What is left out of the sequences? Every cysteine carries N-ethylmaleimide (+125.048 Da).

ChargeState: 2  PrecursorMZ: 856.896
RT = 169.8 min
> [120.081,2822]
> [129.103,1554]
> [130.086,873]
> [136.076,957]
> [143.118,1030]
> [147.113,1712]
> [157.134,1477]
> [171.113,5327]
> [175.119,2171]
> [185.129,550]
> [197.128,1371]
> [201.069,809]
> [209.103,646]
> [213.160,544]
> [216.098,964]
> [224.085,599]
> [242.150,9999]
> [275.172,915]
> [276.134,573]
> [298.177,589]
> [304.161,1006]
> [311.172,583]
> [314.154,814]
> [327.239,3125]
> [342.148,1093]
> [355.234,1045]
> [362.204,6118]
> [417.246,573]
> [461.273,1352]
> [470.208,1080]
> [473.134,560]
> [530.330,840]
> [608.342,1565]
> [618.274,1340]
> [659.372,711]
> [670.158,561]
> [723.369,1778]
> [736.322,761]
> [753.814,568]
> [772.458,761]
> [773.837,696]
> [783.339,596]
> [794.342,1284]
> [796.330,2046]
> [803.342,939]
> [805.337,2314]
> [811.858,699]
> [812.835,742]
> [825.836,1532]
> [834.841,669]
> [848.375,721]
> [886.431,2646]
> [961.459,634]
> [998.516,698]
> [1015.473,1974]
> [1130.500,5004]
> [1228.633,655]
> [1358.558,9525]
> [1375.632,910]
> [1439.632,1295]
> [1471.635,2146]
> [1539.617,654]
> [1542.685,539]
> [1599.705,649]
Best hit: LGALCDEYDFVSQK
P(correct): 99%
Alternative assignments: n/a
Calculated monoisotopic mass: 1711.7763 Da
Explained intensity: 70%
Protein: Conserved oligomeric Golgi complex subunit 3 (Cog3, Q961G1)
Residues: 142-155
Organism: Drosophila melanogaster
Observed mass: 1711.777 Da
Order taken from the database: none
Labelled peaks: F immonium (120.081) | y1-H2O (129.103) | y1-NH3 (130.086) | Y immonium (136.076) | a2 (143.118) | y1 (147.113) | internal-AL-CO (157.134) | b2 (171.113) | internal-AL (185.129) | internal-SQ (216.098) | b3 (242.150) | y2 (275.172) | internal-LC-CO (314.154) | a4 (327.239) | internal-LC (342.148) | b4 (355.234) | y3 (362.204) | y4 (461.273) | internal-GALC (470.208) | internal-CDE (473.134) | y5 (608.342) | y6 (723.369) | y11^2 (736.322) | parent-NH3^2 (848.375) | y7 (886.431) | y8 (1015.473) | y9 (1130.500) | y10 (1358.558) | y11 (1471.635) | y12 (1542.685) | y13 (1599.705)

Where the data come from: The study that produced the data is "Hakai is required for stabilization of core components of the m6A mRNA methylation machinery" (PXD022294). Sample organism: Drosophila melanogaster. Sample details: strain: S2R+; material: cells; genotype: control knockdown (lacZ dsRNA). The proteins had been digested by trypsin. Precursors were fragmented using HCD; instrument: Q Exactive Plus.